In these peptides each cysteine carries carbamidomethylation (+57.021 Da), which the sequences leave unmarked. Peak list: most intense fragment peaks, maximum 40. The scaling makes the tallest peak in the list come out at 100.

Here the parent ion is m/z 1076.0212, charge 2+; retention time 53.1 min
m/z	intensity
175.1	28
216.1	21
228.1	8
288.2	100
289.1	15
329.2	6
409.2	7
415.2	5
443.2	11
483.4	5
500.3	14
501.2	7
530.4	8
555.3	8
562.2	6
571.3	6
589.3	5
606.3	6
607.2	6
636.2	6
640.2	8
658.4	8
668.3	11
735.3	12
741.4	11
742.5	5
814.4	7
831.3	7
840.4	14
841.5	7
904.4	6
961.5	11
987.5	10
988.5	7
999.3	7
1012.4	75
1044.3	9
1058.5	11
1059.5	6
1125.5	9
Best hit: TNLNYQQTHFVM[Oxidation]SAPDIR
How sure: 0.99
PTMs: oxidation on M12; Elemental formula: C93H143N27O30S; Share of listed intensity explained: 43%; Backbone bonds with an ion: 10 of 17; Precursor neutral mass: 2150.028 Da
Fragment assignments:
ion	m/z
y1	175.1
b2	216.1
y2	288.2
b3	329.2
a4	415.2
b4	443.2
y4-NH3	483.4
y4	500.3
y5	571.3
b5-NH3	589.3
b5	606.3
y6	658.4
y8	904.4

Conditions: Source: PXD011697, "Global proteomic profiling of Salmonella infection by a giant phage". Sample from Salmonella phage SPN3US. The sample: material: cells; medium: M9CA medium with glucose. The proteins underwent trypsin digestion. Spectra from Orbitrap Fusion Lumos. Low-resolution MS/MS; allow 0.5 m/z on fragment masses.